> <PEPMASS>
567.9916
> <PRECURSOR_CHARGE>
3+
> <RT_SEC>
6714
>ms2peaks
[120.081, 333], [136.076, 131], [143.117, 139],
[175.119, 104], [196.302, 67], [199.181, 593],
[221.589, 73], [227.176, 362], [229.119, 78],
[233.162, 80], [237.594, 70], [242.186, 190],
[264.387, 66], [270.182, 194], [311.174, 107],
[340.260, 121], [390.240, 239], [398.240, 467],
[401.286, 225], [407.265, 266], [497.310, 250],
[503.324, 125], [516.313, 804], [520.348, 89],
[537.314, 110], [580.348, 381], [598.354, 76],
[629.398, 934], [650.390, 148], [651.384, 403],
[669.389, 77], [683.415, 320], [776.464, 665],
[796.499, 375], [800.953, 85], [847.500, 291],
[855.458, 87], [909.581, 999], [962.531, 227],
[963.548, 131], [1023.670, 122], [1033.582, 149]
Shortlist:
  (cam)-IVQVTAADAFLDLIR: more likely than not
Annotation: 120.08: F immonium; 143.12: a1; 175.12: y1; 199.18: int LI-CO; 227.18: int LI; 229.12: int LD; 242.19: a2; 270.18: b2; 398.24: b3; 401.29: y3; 497.31: b4; 516.31: y4; 580.35: b5-H2O; 598.35: b5; 629.40: y5; 651.38: b6-H2O; 669.39: b6; 776.46: y6; 847.50: y7; 855.46: b8; 962.53: y8

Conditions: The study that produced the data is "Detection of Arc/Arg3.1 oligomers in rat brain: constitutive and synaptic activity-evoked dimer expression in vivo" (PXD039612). The sample was sourced from Rattus norvegicus. Digestion: trypsin. Spectra were acquired by HCD fragmentation; the instrument was Orbitrap Exploris 480.